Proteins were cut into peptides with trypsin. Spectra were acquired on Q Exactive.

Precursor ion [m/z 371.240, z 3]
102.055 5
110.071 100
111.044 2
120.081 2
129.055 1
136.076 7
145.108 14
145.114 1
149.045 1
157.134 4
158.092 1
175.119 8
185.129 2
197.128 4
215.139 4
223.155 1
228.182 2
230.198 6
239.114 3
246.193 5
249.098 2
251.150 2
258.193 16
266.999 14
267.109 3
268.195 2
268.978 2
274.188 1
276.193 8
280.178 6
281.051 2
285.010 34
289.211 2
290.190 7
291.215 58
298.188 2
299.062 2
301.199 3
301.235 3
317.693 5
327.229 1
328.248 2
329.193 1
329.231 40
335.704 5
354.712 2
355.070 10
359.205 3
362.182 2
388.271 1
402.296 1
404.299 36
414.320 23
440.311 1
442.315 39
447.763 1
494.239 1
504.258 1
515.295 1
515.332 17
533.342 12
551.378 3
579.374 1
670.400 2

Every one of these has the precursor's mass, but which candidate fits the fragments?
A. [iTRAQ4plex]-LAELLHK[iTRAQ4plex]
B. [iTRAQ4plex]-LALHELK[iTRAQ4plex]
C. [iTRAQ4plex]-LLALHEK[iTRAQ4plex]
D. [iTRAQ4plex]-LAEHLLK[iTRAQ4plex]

B; [iTRAQ4plex]-LALHELK[iTRAQ4plex]. b and y ions matched: 3 for A, 11 for B, 5 for C and 5 for D.

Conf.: almost certain
Fragment matches: imm E at 102.055 | imm H at 110.071 | tag ion at 145.108 | AL-CO internal at 157.134 | AL internal at 185.129 | LH-CO internal at 223.155 | a1+ at 230.198 | HE-CO internal at 239.114 | HE-H2O internal at 249.098 | LH internal at 251.150 | b1+ at 258.193 | HE internal at 267.109 | y1-NH3+ at 274.188 | b4++ at 290.190 | y1+ at 291.215 | a2+ at 301.235 | b2+ at 329.231 | y4++ at 335.704 | b5++ at 354.712 | y2+ at 404.299 | a3+ at 414.320 | b3+ at 442.315 | y3-H2O+ at 515.332 | y3+ at 533.342 | a4+ at 551.378 | b4+ at 579.374 | y4+ at 670.400